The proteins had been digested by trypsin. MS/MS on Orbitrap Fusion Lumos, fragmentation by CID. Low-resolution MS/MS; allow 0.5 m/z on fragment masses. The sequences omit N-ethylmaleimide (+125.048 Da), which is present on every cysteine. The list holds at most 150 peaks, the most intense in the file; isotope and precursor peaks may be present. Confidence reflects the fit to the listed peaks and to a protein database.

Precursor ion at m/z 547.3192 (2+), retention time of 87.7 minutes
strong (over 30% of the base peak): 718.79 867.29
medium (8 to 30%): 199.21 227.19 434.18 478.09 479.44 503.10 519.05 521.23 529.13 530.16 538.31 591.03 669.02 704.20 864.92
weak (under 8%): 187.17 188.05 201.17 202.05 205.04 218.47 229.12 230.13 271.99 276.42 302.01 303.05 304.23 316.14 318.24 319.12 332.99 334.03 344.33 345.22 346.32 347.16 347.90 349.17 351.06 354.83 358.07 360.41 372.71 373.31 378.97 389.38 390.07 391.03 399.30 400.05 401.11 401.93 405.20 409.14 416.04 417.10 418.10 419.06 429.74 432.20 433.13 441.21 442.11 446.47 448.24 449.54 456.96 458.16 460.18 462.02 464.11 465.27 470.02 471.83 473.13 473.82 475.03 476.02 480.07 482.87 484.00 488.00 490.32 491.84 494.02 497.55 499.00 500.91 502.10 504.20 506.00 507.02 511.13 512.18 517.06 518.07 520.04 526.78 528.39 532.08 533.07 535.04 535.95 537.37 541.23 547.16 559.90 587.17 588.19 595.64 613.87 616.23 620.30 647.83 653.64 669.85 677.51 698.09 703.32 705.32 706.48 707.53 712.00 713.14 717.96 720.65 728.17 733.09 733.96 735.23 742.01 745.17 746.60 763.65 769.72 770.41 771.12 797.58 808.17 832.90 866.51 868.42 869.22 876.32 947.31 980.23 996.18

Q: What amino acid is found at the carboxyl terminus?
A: Lysine [K].

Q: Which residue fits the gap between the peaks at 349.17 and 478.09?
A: Between the peaks lies a gap of 128.92, matching glutamate (E), for which the residue mass is 129.04.

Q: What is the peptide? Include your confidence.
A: ILYLLEMAK
Reliability: 99%

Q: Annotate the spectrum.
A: b2 227.19, y3 349.17, b3 390.07, b3 M+1 391.03, y7²⁺ 434.18, y4 478.09, b4 503.10, b4 M+1 504.20, p-H2O²⁺ 538.31, y5 591.03, b5 616.23, y6 704.20, y6 M+1 705.32, y7 867.29, y7 M+1 868.42, b8 947.31